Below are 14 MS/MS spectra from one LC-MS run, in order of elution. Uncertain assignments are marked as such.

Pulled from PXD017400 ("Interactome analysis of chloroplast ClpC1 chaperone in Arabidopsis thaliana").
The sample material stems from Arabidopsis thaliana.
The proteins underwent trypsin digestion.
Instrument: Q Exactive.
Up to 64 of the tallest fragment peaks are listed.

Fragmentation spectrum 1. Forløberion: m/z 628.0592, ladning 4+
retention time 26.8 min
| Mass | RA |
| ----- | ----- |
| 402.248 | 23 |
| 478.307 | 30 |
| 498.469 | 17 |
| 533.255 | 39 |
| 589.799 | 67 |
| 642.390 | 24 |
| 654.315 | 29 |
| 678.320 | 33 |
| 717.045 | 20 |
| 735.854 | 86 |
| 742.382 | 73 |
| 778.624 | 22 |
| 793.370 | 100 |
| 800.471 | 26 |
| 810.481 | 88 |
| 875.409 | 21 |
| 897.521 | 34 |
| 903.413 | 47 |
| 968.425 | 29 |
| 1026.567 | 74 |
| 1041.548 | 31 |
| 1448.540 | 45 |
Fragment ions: {"402.248": "y3", "533.255": "y8++", "589.799": "y9++", "654.315": "y10++", "735.854": "y11++", "793.370": "y12++", "903.413": "y14++", "478.307": "b4"}
Top hit: KIHVPEGYDYELYNRN[Deamidated]DINR (tentative); else KIHVPEGYDYELYN[Deamidated]RNDINR (tentative)
These differ only in where the modification sits.

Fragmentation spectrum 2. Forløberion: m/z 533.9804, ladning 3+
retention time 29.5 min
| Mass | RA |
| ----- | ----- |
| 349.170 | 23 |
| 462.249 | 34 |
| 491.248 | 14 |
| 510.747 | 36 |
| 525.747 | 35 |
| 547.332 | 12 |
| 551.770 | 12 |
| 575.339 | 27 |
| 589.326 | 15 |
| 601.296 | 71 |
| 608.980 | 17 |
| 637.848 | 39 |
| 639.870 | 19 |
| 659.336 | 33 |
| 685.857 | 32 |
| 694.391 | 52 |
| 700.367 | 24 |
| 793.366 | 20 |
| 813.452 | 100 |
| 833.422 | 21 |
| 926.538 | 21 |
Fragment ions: {"601.296": "y5", "700.367": "y6", "813.452": "y7", "926.538": "y8", "589.326": "y10++", "637.848": "y11++", "694.391": "y12++", "462.249": "int. IPNH"}
Top hit: VIIPNHILVPEAER (confident)
Backbone bonds with an ion: 7 of 13
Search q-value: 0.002
Cleavage: one end was not made by the enzyme

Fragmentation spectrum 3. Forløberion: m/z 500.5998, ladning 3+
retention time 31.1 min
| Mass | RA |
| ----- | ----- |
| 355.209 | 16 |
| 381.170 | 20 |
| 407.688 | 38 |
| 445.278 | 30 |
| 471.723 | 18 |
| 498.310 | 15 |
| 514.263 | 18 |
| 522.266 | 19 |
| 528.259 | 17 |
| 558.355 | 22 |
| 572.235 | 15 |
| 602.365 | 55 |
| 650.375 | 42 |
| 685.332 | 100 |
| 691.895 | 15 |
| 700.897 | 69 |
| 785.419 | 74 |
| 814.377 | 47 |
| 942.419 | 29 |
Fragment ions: {"445.278": "y4", "558.355": "y5", "522.266": "b4", "685.332": "b5", "814.377": "b6", "407.688": "b6++", "942.419": "b7", "471.723": "b7++", "528.259": "b8++"}
Top hit: IRDLYEQLIANK, carrying an aluminium ion in place of three protons (+23.958 Da) at an undetermined site (tentative)

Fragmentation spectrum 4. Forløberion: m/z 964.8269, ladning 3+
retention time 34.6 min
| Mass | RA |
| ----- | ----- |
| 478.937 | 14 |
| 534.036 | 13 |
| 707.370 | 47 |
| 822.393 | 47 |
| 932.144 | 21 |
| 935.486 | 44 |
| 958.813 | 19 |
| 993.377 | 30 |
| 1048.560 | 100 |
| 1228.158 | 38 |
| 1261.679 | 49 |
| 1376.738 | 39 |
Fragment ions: {"707.370": "y7", "822.393": "y8", "935.486": "y9", "1048.560": "y10", "1261.679": "y13", "958.813": "precursor-H2O+++"}
Top hit: VPGVSESQFKLDATGN[Deamidated]GGVIIDSGTSVTR (tentative)

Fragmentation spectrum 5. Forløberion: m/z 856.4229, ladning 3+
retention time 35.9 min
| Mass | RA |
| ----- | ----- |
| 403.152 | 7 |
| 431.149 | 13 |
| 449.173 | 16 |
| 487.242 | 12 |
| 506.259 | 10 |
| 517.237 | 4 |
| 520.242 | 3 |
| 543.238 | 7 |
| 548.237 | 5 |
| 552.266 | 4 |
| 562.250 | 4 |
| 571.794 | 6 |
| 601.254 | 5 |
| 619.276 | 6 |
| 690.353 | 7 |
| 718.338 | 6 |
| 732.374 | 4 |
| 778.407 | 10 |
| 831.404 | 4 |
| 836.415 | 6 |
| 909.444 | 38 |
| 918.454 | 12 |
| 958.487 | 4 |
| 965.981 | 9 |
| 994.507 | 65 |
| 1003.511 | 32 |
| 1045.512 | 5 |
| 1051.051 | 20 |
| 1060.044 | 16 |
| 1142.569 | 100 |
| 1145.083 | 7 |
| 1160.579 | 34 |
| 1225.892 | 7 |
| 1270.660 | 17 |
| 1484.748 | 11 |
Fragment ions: none made
Top hit: none found

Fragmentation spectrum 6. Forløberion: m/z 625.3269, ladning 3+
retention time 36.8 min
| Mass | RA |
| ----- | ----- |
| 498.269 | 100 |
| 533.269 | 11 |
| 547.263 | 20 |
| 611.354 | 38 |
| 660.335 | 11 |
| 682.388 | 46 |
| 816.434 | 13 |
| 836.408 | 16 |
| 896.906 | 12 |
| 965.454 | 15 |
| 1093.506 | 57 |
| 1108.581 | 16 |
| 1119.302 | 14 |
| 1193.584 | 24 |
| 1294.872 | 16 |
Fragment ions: {"498.269": "y4", "611.354": "y5", "682.388": "y6", "836.408": "b7", "965.454": "b8", "1093.506": "b9"}
Top hit: LELQQSLEQVALPEPR, carrying an aluminium ion in place of three protons (+23.958 Da) at an undetermined site (tentative)

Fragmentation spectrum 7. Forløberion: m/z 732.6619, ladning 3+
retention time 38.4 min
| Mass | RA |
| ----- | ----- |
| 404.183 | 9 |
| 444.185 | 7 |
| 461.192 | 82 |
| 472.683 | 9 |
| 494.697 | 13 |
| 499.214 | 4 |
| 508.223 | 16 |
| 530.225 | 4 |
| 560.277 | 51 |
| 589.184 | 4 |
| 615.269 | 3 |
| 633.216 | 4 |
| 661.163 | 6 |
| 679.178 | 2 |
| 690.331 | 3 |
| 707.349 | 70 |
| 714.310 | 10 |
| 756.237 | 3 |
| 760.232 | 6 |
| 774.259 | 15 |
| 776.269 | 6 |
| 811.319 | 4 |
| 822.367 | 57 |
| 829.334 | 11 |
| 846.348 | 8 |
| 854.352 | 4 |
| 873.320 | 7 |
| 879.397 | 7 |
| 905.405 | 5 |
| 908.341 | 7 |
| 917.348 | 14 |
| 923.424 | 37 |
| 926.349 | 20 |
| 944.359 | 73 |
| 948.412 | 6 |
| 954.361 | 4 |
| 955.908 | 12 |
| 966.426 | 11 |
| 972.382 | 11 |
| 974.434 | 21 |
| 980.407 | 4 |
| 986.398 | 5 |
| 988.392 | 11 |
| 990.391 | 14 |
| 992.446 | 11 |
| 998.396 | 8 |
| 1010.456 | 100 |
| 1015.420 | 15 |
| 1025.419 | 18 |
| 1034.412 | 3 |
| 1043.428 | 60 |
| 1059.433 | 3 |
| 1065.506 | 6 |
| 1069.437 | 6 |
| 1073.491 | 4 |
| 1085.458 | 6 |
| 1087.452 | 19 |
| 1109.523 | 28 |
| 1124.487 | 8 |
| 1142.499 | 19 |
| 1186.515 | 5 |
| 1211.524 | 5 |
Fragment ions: {"404.183": "y3", "560.277": "y5", "707.349": "y6", "822.367": "y7", "923.424": "y8", "1010.456": "y9", "1109.523": "y10", "988.392": "b9", "1087.452": "b10", "1186.515": "b11", "444.185": "y4-NH3", "690.331": "y6-NH3", "905.405": "y8-H2O", "992.446": "y9-H2O", "1069.437": "b10-H2O"}
Top hit: GILGYTEDDVVSTDFVGDNR with an aluminium ion in place of three protons (+23.958 Da); the site is not settled (tentative)

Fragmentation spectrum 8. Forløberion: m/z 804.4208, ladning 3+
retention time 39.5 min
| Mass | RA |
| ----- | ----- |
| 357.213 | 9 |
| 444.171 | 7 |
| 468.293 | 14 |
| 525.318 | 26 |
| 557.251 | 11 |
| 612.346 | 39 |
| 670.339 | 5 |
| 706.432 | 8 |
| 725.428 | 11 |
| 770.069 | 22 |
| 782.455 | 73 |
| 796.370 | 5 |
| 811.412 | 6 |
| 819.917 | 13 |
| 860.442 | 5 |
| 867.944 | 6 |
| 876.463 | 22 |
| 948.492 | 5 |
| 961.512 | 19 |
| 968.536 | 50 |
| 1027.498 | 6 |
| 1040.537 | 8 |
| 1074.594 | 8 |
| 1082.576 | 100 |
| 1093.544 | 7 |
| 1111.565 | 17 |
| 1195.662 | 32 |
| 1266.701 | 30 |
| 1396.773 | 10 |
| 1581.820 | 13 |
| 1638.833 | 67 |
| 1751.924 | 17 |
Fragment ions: none made
Top hit: unidentified

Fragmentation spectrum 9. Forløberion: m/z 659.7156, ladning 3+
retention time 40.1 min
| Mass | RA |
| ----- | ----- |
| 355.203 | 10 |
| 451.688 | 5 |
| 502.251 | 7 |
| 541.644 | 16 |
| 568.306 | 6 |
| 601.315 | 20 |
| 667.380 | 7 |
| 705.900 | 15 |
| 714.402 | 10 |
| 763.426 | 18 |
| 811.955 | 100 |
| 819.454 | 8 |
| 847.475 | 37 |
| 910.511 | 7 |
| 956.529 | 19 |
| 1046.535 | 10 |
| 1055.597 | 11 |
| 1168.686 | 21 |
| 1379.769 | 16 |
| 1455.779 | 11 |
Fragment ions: {"502.251": "y4", "601.315": "y5", "714.402": "y6", "956.529": "y8", "1055.597": "y9", "1168.686": "y10", "763.426": "y14++", "811.955": "y15++", "847.475": "y16++", "568.306": "int. PDGGKL"}
Top hit: GLIAPDGGKLVELIVEEPK (confident)
Backbone bonds with an ion: 9 of 18
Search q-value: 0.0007
Cleavage: one end was not made by the enzyme

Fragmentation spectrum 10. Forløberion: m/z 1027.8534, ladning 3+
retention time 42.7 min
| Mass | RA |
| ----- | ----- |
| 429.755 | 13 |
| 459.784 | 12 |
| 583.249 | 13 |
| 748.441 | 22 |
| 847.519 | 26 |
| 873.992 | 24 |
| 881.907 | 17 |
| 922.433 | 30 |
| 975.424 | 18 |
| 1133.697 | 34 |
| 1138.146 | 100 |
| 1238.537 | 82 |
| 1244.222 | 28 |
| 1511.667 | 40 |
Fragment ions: none made
Top hit: not identified

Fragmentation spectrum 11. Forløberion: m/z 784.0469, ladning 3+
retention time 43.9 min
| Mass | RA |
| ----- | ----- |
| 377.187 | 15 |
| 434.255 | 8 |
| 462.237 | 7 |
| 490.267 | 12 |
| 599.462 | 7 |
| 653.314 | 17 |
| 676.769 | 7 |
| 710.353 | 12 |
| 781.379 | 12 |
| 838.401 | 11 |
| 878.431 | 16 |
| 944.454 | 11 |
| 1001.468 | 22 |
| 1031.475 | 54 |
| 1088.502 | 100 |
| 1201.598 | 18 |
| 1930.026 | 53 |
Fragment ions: none made
Top hit: unidentified

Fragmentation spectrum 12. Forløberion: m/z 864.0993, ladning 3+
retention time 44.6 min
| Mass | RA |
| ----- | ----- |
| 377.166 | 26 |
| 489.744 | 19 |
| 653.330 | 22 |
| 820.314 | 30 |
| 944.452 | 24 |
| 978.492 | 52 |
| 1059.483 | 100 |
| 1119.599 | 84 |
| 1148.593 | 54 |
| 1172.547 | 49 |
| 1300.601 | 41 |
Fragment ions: {"653.330": "y5", "944.452": "y7", "1059.483": "y8", "1172.547": "y9", "1300.601": "y10", "978.492": "b8", "489.744": "b8++", "1148.593": "b10"}
Top hit: LRYTDESLVAAAQLS[Formyl]YQYISDR (tentative)

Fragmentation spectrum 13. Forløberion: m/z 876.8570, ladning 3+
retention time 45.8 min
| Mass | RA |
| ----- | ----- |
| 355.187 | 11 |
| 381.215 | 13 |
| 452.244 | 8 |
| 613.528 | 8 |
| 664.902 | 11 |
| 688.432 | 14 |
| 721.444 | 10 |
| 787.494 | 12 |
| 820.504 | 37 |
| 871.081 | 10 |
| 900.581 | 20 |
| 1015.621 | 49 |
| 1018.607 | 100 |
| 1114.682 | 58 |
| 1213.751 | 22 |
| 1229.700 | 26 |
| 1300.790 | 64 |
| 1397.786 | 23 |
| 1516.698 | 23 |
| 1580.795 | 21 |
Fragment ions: {"688.432": "y6", "787.494": "y7", "900.581": "y8", "1015.621": "y9", "1114.682": "y10", "1213.751": "y11", "1300.790": "y12", "381.215": "b4", "452.244": "b5", "721.444": "b7", "820.504": "b8", "1018.607": "b10", "1229.700": "b12", "1397.786": "b14-H2O"}
Top hit: LN[Ammonia-loss]GIALRVPTPNVSVVDLVVQVSKK (leaning)

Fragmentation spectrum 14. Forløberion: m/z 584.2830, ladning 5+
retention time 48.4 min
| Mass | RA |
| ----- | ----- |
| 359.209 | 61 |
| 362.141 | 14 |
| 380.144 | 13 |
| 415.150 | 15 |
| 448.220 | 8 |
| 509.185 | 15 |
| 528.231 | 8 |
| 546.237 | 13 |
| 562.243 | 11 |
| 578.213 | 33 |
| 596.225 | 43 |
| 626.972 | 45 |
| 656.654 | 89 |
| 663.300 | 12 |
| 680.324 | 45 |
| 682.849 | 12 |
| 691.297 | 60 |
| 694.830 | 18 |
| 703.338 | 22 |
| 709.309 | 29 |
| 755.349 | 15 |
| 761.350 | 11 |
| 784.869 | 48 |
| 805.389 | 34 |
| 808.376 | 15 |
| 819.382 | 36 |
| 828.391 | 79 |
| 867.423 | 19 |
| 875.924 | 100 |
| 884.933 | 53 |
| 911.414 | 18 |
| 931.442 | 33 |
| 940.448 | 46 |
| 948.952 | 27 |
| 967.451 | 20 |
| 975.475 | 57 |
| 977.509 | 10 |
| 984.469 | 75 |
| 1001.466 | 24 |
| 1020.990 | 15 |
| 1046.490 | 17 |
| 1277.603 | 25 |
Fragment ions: {"1001.466": "y8", "1277.603": "y10", "703.338": "y11++", "784.869": "y12++", "828.391": "y13++", "884.933": "y14++", "948.952": "y15++", "984.469": "y16++", "656.654": "y16+++", "680.324": "y17+++", "380.144": "b3", "509.185": "b4", "596.225": "b5", "709.309": "b6", "808.376": "b7", "694.830": "y11-NH3++", "819.382": "y13-H2O++", "875.924": "y14-H2O++", "940.448": "y15-NH3++", "975.475": "y16-H2O++", "1046.490": "y18-H2O++", "362.141": "b3-H2O", "578.213": "b5-H2O", "691.297": "b6-H2O"}
Top hit: YTDESLVAAAQLSYQYISDRFLPDK + an aluminium ion in place of three protons (+23.958 Da) (site open) (fairly confident)